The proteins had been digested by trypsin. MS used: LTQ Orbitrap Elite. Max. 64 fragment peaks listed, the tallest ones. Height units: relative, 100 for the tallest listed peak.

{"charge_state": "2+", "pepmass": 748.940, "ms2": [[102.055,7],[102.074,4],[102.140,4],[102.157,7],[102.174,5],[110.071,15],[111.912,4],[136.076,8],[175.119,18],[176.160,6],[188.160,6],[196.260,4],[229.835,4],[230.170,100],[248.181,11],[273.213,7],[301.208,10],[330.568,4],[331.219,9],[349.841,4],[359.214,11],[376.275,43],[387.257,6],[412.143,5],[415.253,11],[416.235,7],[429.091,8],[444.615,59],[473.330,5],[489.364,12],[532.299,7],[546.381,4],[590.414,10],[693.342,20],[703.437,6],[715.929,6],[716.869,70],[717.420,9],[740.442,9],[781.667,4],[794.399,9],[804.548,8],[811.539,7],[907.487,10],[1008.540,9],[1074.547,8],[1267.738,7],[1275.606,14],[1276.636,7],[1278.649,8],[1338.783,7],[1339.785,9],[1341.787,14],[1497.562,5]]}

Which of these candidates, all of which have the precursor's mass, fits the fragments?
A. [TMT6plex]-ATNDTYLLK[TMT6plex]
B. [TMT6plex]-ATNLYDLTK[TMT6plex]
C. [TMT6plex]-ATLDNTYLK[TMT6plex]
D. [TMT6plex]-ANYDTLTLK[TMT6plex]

Choose D, [TMT6plex]-ANYDTLTLK[TMT6plex].

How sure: 0.99
Peak identities: 136.076 -> imm Y, 230.170 -> intact tag, 273.213 -> a1+, 301.208 -> b1+, 376.275 -> y1+, 387.257 -> a2+, 415.253 -> b2+, 489.364 -> y2+, 590.414 -> y3+, 693.342 -> b4+, 740.442 -> precursor-NH3++, 794.399 -> b5+, 804.548 -> y5+, 907.487 -> b6+, 1008.540 -> b7+